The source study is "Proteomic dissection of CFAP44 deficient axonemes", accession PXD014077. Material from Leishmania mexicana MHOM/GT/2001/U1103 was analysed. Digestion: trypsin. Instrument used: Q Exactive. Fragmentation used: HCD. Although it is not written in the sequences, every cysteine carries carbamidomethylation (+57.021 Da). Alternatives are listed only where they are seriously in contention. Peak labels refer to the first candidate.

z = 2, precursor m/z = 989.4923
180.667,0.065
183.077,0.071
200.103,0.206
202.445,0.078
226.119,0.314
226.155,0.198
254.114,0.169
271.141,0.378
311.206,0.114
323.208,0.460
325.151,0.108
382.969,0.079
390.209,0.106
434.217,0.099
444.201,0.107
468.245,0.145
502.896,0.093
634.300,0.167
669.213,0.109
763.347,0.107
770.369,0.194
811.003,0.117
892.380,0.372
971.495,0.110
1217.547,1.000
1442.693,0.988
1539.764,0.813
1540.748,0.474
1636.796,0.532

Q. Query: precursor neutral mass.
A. It comes to 1976.970 Da, via (m/z − 1.00728) × 2.

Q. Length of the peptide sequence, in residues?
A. The peptide has 18 residues.

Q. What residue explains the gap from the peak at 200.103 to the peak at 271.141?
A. Gap: 71.038 | Match: alanine (A) | Residue mass: 71.037

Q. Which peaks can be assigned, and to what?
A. b2-NH3 (183.077), b2 (200.103), int(PK) (226.155), b3-NH3 (254.114), b3 (271.141), int(PPK) (323.208), b4-NH3 (325.151), y3 (434.217), y5 (634.300), y6 (763.347), y13^2 (770.369), y7 (892.380), y10 (1217.547), y12 (1442.693), y13 (1539.764), y14 (1636.796)

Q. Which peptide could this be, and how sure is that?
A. QAAAPPPKPLDEEAEMQR [99%]

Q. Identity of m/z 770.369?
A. Peak at m/z 770.369, assigned y13^2: the last 13 residues (PPKPLDEEAEMQR), charge 2+.

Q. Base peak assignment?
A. The signal at m/z 1217.547 is annotated y10: the last 10 residues (PLDEEAEMQR), charge 1+.

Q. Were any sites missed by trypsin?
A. Count: 0.

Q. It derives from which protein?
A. Uncharacterized protein (LMXM_04_0050, E9AJY9), residues 275 to 292.